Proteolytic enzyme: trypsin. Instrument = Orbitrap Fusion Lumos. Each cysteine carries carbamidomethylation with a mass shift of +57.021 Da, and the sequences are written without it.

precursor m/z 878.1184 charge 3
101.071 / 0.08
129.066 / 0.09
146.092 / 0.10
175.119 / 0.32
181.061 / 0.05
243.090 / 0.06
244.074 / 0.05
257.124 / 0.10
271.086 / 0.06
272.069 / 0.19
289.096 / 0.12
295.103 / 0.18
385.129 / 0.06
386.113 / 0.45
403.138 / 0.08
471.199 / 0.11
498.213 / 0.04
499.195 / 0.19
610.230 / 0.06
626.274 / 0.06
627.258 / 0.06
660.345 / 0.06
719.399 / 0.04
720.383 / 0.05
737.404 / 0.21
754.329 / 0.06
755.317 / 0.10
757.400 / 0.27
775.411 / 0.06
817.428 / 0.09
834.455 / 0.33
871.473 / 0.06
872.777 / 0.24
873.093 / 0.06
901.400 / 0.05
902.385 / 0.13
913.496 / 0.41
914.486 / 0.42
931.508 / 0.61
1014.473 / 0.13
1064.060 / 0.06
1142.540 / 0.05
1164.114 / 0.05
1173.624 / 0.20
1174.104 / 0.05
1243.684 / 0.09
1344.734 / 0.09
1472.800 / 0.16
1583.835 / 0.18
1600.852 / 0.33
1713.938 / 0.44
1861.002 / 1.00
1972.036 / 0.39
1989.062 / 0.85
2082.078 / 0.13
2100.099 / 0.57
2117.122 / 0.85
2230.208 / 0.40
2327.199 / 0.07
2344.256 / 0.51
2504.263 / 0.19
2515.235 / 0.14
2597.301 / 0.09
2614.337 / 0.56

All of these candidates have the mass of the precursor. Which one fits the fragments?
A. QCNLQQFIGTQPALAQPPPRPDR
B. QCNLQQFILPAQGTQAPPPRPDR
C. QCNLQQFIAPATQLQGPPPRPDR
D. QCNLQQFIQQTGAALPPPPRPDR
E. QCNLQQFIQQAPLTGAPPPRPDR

Option D, QCNLQQFIQQTGAALPPPPRPDR.

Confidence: 99%
Peak identities: {"101.071": "a1", "129.066": "internal GA", "175.119": "y1", "257.124": "internal QQ", "271.086": "b2-H2O", "272.069": "b2-NH3", "289.096": "b2", "385.129": "b3-H2O", "386.113": "b3-NH3", "403.138": "b3", "498.213": "b4-H2O", "499.195": "b4-NH3", "626.274": "b5-H2O", "627.258": "b5-NH3", "660.345": "internal PPPRPD", "719.399": "y6-H2O", "720.383": "y6-NH3", "737.404": "y6", "754.329": "b6-H2O", "755.317": "b6-NH3", "817.428": "y7-NH3", "834.455": "y7", "901.400": "b7-H2O", "902.385": "b7-NH3", "913.496": "y8-H2O", "914.486": "y8-NH3", "931.508": "y8", "1014.473": "b8-H2O", "1142.540": "b9-H2O", "1164.114": "y21-NH3++", "1243.684": "y12", "1344.734": "y13", "1472.800": "y14", "1583.835": "y15-NH3", "1600.852": "y15", "1713.938": "y16", "1861.002": "y17", "1972.036": "y18-NH3", "1989.062": "y18", "2100.099": "y19-NH3", "2117.122": "y19", "2230.208": "y20", "2344.256": "y21", "2504.263": "y22"}